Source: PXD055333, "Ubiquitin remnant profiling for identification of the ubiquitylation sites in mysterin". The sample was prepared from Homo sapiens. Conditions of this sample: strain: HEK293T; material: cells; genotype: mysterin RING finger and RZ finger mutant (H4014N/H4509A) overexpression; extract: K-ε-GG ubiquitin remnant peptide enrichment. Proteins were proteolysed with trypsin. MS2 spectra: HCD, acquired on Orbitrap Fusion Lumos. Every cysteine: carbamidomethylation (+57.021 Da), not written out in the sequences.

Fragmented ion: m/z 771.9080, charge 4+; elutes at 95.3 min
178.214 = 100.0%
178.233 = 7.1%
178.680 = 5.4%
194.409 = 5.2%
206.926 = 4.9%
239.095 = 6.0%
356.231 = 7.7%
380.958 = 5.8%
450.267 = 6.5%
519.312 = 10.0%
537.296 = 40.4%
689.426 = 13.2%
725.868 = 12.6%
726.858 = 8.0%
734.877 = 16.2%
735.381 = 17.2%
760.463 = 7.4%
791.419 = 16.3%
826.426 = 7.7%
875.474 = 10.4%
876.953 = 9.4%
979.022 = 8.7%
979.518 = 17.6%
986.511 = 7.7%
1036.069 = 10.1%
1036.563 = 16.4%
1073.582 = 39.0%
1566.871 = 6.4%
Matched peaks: 519.312 [y5], 689.426 [y7 +GI], 760.463 [y8 +A], 875.474 [y9 +D], 1073.582 [y11 +PT], 537.296 [y11²⁺], 734.877 [b11²⁺], 791.419 [b12²⁺ +L], 725.868 [b11-H2O²⁺], 826.426 [b13-NH3²⁺], 876.953 [b14-NH3²⁺], 735.381 [b11²⁺ 13C]
Leading candidate: EIDK[+114.0429]NDHLYILLSTLEPTDAGILGTTK
Match probability: 90%
PTMs: a diglycine remnant of ubiquitin on K4
Chemical formula: C136H222N34O47
Calculated monoisotopic mass: 3083.6027 Da
Matched intensity: 47%
Bonds covered: 7 of 26
Observed mass: 3083.603 Da